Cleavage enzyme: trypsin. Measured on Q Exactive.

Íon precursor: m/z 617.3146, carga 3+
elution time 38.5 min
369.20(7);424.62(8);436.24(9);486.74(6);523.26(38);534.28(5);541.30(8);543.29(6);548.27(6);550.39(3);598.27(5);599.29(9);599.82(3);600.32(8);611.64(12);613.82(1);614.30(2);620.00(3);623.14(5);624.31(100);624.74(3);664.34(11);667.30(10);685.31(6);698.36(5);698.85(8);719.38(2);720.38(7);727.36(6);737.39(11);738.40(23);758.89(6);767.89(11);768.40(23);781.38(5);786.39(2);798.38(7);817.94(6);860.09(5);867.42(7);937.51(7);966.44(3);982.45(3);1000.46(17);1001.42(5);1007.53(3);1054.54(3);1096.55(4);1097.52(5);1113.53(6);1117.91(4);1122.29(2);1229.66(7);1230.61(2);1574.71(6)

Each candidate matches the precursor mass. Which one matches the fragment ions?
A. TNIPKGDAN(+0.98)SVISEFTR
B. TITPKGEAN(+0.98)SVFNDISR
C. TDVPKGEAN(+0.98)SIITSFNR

C, that is, TDVPKGEAN(+0.98)SIITSFNR.

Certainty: fairly high, 95%
Fragment ions: 369.20 y6++; 523.26 y4; 541.30 b5; 548.27 b11-H2O++; 611.64 parent-NH3+++; 613.82 b12++; 624.31 y5; 664.34 b13++; 698.85 b14-H2O++; 719.38 y13++; 720.38 y6-NH3; 727.36 b7; 737.39 y6; 758.89 y14-H2O++; 767.89 y14++; 781.38 b15++; 937.51 y8; 982.45 b10-H2O; 1000.46 b10; 1113.53 b11